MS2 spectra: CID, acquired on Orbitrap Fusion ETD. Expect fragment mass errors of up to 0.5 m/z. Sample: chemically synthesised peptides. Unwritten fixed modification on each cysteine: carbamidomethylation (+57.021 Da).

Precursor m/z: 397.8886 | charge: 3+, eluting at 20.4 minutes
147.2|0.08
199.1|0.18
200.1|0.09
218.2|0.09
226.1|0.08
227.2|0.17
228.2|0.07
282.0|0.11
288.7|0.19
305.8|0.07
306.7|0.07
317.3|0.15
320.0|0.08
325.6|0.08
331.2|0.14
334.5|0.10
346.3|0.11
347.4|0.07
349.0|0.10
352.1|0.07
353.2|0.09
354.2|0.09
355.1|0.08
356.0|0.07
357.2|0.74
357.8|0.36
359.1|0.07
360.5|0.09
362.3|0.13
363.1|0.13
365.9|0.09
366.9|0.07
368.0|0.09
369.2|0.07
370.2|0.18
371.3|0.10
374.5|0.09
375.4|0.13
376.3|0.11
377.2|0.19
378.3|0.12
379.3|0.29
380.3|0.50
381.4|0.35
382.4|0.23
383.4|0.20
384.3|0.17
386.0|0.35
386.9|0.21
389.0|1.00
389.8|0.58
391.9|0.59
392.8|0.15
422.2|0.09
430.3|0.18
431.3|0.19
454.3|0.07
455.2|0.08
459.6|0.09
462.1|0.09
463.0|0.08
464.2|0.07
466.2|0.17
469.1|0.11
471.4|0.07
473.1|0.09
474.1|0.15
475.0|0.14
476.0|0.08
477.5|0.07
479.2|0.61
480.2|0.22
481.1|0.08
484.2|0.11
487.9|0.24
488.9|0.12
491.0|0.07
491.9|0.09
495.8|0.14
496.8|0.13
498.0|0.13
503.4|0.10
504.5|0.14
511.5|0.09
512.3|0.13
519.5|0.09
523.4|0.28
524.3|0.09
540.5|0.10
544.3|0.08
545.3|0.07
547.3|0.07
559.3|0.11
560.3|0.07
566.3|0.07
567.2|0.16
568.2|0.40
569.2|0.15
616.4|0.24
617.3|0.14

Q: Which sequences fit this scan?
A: AHAAAGPGEVLAK
Match probability: 99%

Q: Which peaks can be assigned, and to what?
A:
y1 147.2
y2 218.2
b7++ 288.7
b8++ 317.3
y3 331.2
y7++ 357.2
y8++ 386.0
prec-H2O+++ 391.9
b5 422.2
y4 430.3
b10++ 431.3
b6 479.2
b6 M+1 480.2
b11++ 487.9
b12++ 523.4
y5 559.3
y6 616.4

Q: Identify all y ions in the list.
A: y1, y2, y3, y4, y5, y6, y7 and y8.

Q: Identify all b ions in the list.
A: b5, b6, b7, b8, b10, b11 and b12.

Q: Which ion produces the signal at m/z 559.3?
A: At m/z 559.3 the ion is y5, which denotes the last 5 residues (EVLAK), charge 1+.